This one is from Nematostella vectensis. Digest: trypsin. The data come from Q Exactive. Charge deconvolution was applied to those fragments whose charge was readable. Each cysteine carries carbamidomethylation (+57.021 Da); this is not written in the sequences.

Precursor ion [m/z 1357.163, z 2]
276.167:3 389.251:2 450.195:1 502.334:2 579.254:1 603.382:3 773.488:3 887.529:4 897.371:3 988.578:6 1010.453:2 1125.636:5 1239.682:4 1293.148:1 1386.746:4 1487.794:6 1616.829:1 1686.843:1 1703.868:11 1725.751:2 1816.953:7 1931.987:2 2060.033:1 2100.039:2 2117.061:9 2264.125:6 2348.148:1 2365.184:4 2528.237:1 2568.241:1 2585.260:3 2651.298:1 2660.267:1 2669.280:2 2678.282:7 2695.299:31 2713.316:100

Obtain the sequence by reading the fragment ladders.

The precursor m/z of 1357.163 at charge 2+ translates to a neutral mass of 2712.311 Da.

Reading from the C-terminal end, the y series starts at water plus a proton (19.018):
y2 276.167: +257.149 = possibly E + K, or R + T
y3 389.251: +113.084 = L/I
y4 502.334: +113.083 = L/I
y5 603.382: +101.048 = T
y7 773.488: +170.106 = possibly A + V, or G + L/I
y8 887.529: +114.041 = N
y9 988.578: +101.049 = T
y10 1125.636: +137.058 = H
y11 1239.682: +114.046 = N
y12 1386.746: +147.064 = F
y13 1487.794: +101.048 = T
y14 1616.829: +129.035 = E
y15 1703.868: +87.039 = S
y16 1816.953: +113.085 = L/I
y17 1931.987: +115.034 = D
y18 2060.033: +128.046 = Q
y19 2117.061: +57.028 = G
y20 2264.125: +147.064 = F
y21 2365.184: +101.059 = T
y22 2528.237: +163.053 = Y
y23 2585.260: +57.023 = G
From the last y ion to the intact peptide (MH+): 128.06 = possibly Q, or A + G

The b ions, taken from the N-terminus, build up from a proton (1.007):
b(n) 450.195: +449.188 = a gap, left open
b(n) 897.371: +447.176 = a gap, left open
b(n) 1010.453: +113.082 = L/I
b(n) 1725.751: +715.298 = a gap, left open

These singly charged ions give only part of the sequence: {128.06}GYTFGQDLSETFNHTN{170.106}TLL{257.149}. Read L as L or I.

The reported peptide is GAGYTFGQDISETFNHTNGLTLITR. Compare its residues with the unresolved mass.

GA weighs 128.059, for the gap of 128.06.
GL weighs 170.106, for the gap of 170.106.
TR weighs 257.149, for the gap of 257.149.
Peptide mass: 2712.314 Da (calculated).

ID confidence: 0.99
Labelled peaks:
- y2, 276.167
- y3, 389.251
- y4, 502.334
- y5, 603.382
- y7, 773.488
- y8, 887.529
- y9, 988.578
- y10, 1125.636
- y11, 1239.682
- y12, 1386.746
- y13, 1487.794
- y14, 1616.829
- y15, 1703.868
- y16, 1816.953
- y17, 1931.987
- y18, 2060.033
- y19, 2117.061
- y20, 2264.125
- y21, 2365.184
- y22, 2528.237
- y23, 2585.260
- b5, 450.195
- b9, 897.371
- b10, 1010.453
- b16, 1725.751
- y15-NH3, 1686.843
- y19-NH3, 2100.039
- y21-NH3, 2348.148
- y23-NH3, 2568.241
- b6-H2O, 579.254
- parent, 2713.316